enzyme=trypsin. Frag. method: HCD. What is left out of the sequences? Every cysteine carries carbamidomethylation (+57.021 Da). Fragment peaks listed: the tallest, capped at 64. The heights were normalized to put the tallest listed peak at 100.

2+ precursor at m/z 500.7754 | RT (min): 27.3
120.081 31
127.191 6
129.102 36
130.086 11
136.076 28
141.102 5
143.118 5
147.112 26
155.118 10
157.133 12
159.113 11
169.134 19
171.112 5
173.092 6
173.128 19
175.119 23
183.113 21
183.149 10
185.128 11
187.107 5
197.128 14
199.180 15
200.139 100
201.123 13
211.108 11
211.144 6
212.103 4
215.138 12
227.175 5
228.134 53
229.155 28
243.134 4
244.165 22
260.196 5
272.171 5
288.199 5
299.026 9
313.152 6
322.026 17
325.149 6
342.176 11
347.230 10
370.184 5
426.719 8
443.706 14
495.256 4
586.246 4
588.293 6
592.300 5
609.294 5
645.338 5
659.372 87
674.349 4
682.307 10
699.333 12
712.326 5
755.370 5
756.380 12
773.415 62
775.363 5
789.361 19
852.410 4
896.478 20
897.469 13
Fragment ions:
a2	200.139
y6	659.372
y7	773.415
b2	228.134
y1-H2O	129.102
y1	147.112
int. SI-H2O	183.113
int. SI-CO	173.128
int. SI	201.123
y7-NH3	756.380
b2-NH3	211.108
y1-NH3	130.086
b3	342.176
y3	347.230
int. PNT	313.152
b3-NH3	325.149
y2	260.196
int. NP	212.103
Proposed peptides:
1. NLNPNTSIK - 99%
Modified residues: none
Precursor error: +1.3 ppm
Explained intensity: 51%
Bond coverage: 5 of 8
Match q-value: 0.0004